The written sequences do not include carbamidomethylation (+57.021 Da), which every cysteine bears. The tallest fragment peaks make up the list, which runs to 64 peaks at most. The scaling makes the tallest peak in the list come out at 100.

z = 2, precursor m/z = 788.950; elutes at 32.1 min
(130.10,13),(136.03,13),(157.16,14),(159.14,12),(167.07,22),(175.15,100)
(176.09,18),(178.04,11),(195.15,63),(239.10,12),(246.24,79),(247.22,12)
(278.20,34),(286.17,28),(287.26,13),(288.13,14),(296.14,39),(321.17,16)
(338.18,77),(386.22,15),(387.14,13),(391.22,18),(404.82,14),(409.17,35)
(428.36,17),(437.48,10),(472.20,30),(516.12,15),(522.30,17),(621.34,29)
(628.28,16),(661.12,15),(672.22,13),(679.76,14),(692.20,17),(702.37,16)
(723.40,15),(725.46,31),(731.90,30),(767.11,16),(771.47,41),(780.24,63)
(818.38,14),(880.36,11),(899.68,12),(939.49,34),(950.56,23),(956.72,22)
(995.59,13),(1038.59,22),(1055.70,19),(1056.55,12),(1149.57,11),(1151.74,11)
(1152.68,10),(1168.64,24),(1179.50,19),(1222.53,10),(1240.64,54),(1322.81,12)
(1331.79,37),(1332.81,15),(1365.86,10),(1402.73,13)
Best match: GHTLIVTLNRPEAR
Match confidence: 99%
Could also be: nothing close
Molecular formula: C68H117N23O20
Explained intensity: 53%
Source protein: Enoyl-CoA hydratase EchA19 (echA19, A0R4Q3)
Precursor neutral mass: 1575.885 Da
Residues whose order the peaks leave open: G1-H2, L8-N9, P11-E12
Assigned peaks:
(130.10,13) [?],(136.03,13) [?],(157.16,14) [y1-18],(159.14,12) [?],(167.07,22) [a2],(175.15,100) [y1]
(176.09,18) [?],(178.04,11) [?],(195.15,63) [b2],(239.10,12) [?],(246.24,79) [y2],(247.22,12) [?]
(278.20,34) [b3-18],(286.17,28) [?],(287.26,13) [?],(288.13,14) [?],(296.14,39) [b3],(321.17,16) [?]
(338.18,77) [?],(386.22,15) [?],(387.14,13) [?],(391.22,18) [b4-18],(404.82,14) [?],(409.17,35) [b4]
(428.36,17) [y7(2+)],(437.48,10) [?],(472.20,30) [y4],(516.12,15) [?],(522.30,17) [b5],(621.34,29) [b6]
(628.28,16) [y5],(661.12,15) [?],(672.22,13) [?],(679.76,14) [?],(692.20,17) [y12(2+)],(702.37,16) [?]
(723.40,15) [?],(725.46,31) [?],(731.90,30) [?],(767.11,16) [?],(771.47,41) [?],(780.24,63) [p-18(2+)]
(818.38,14) [?],(880.36,11) [?],(899.68,12) [?],(939.49,34) [?],(950.56,23) [?],(956.72,22) [y8]
(995.59,13) [?],(1038.59,22) [y9-17],(1055.70,19) [y9],(1056.55,12) [y9 13C],(1149.57,11) [?],(1151.74,11) [y10-17]
(1152.68,10) [y10-17 13C],(1168.64,24) [y10],(1179.50,19) [?],(1222.53,10) [?],(1240.64,54) [?],(1322.81,12) [?]
(1331.79,37) [b12],(1332.81,15) [b12 13C],(1365.86,10) [y12-17],(1402.73,13) [b13]

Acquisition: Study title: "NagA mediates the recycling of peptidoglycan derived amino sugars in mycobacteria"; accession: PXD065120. Species: Mycolicibacterium smegmatis. Sample details: material: whole cells; medium: Middlebrook 7H9; time: mid-exponential phase (OD600 0.8); genotype: wild type. Enzymatic digestion was performed using trypsin. Which instrument? Orbitrap Fusion. Fragment tolerance: 0.5 m/z.